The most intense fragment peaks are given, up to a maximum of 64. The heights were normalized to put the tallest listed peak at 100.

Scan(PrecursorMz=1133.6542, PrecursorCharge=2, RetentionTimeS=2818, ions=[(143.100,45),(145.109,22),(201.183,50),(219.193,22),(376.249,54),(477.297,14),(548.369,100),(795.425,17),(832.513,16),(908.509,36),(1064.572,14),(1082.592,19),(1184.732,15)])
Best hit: (+304.21)-ATFGNLSSPAAIIGNPK(+304.21) [90%]
Molecular formula: C88[13C]14H168N26[15N]2O29
Calculated mass: 2265.2942 Da
Share of listed intensity explained: 67%
Protein's organism: Ctenopharyngodon idella
Termini: one end was not made by the enzyme
Residues the ladder does not order: F3-N5, P9-I12, I13-N15, P16-K17
Fragment ions: 376.249 [b1]; 477.297 [b2]; 548.369 [y2]; 795.425 [b5]; 832.513 [y5]; 908.509 [b6]; 1064.572 [b8-H2O]; 1082.592 [b8]; 1184.732 [y9]

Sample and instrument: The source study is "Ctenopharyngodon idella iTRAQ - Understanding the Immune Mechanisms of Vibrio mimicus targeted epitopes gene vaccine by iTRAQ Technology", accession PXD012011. Source organism: Ctenopharyngodon idella. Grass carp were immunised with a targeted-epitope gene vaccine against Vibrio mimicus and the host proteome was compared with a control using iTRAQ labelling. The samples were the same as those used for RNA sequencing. The digest was prepared with trypsin. Measured on Q Exactive.